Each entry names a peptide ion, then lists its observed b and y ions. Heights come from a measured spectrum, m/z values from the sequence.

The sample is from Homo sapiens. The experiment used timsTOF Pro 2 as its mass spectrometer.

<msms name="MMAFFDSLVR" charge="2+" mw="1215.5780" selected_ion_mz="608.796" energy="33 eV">
<mz>263.0883 334.1254 387.2714 474.3035 481.1938 589.3304 736.3988 743.2891 883.4672 954.5043 1085.5448</mz>
<ab>45 36 40 58 67 67 100 30 35 46 48</ab>
<ion>"b2" "b3" "y3" "y4" "b4" "y5" "y6" "b6" "y7" "y8" "y9"</ion>
</msms>

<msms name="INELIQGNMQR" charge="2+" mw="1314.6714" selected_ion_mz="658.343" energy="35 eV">
<mz>228.1343 303.1775 357.1768 470.2609 548.2609 583.3450 605.2824 711.4036 733.3410 768.4250 846.4250 959.5091 1088.5518 1202.5946</mz>
<ab>24 47 100 77 29 25 88 28 60 22 48 44 33 30</ab>
<ion>"b2" "y2" "b3" "b4" "y4" "b5" "y5" "b6" "y6" "b7" "y7" "y8" "y9" "y10"</ion>
</msms>

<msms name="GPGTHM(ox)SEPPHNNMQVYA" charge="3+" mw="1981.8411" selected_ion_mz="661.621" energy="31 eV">
<mz>253.1183 313.1506 597.2449 686.7886 752.3088 813.3196 816.3381 865.8723</mz>
<ab>44 35 20 42 44 51 67 100</ab>
<ion>"y2" "b4" "b6" "b13^2+" "b14^2+" "b8" "b15^2+" "b16^2+"</ion>
</msms>

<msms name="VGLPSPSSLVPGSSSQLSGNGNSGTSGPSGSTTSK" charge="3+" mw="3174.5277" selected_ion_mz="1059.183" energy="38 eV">
<mz>367.2340 523.2722 580.2937 638.3508 667.3257 764.3785 821.4000 908.4319 937.5353 1009.4797 1178.6416</mz>
<ab>60 62 34 47 41 35 54 30 100 77 57</ab>
<ion>"b4" "y5" "y6" "b7" "y7" "y8" "y9" "y10" "b10" "y11" "b13"</ion>
</msms>

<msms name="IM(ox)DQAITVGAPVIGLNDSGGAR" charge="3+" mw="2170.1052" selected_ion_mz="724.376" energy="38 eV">
<mz>261.1267 303.1775 360.1990 376.1537 395.1961 447.2310 480.2489 504.2122 529.7831 562.2580 575.2494 578.3094 613.8280 642.3387 676.3009 688.3334 691.8730 742.3968 789.3811 789.3849 834.4574 846.4064 888.4495 945.4710 959.4905 1016.5081 1058.5588 1155.6117 1212.6293 1283.6703 1382.7386</mz>
<ab>7 8 10 7 6 27 9 11 5 15 57 40 9 8 47 33 13 3 32 43 5 100 5 17 29 9 10 32 3 8 2</ab>
<ion>"b2" "y3" "y4" "b3" "y8^2+" "y5" "y10^2+" "b4" "y11^2+" "y6" "b5" "y12^2+" "y13^2+" "y14^2+" "y7" "b6" "y15^2+" "y16^2+" "b7" "y8" "y18^2+" "y9" "b8" "b9" "y10" "b10" "y11" "y12" "b12" "y14" "y15"</ion>
</msms>

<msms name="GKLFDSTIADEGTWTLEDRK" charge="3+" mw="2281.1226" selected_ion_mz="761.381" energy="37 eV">
<mz>524.7691 524.7747 617.8011 617.8068 660.3675 761.3646 761.4152 947.4945 1048.5310 1048.5422 1105.5636 1234.5950 1234.6062</mz>
<ab>91 81 82 52 100 75 46 44 29 87 46 50 45</ab>
<ion>"b10^2+" "y8^2+" "b12^2+" "y10^2+" "y5" "b14^2+" "y6" "y7" "b10" "y8" "y9" "b12" "y10"</ion>
</msms>

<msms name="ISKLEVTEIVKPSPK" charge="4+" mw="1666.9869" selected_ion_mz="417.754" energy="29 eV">
<mz>244.1656 329.2183 331.1976 428.2504 442.3024 449.2738 549.3319 556.3453 571.3450 613.8531 655.4138 734.4427 768.4978 897.5404 900.5037 998.5881 1097.6565 1226.6991</mz>
<ab>86 75 50 40 38 36 45 35 18 43 100 33 34 48 27 36 21 23</ab>
<ion>"y2" "b3" "y3" "y4" "b4" "y8^2+" "y10^2+" "y5" "b5" "y11^2+" "y6" "y13^2+" "y7" "y8" "b8" "y9" "y10" "y11"</ion>
</msms>

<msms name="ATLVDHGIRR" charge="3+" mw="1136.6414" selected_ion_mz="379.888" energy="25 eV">
<mz>319.6959 331.2201 377.2094 426.7436 483.2856 501.3256 533.8094 694.3519 753.4114 852.4799</mz>
<ab>100 29 26 30 87 33 39 20 8 15</ab>
<ion>"y5^2+" "y2" "y6^2+" "y7^2+" "y8^2+" "y4" "y9^2+" "b7" "y6" "y7"</ion>
</msms>

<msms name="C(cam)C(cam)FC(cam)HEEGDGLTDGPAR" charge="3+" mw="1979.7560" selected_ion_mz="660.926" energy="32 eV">
<mz>321.0686 400.2303 468.1370 515.2573 598.1837 616.3049 729.3890 765.2266 958.4589</mz>
<ab>35 55 60 100 27 43 46 40 22</ab>
<ion>"b2" "y4" "b3" "y5" "b9^2+" "y6" "y7" "b5" "y10"</ion>
</msms>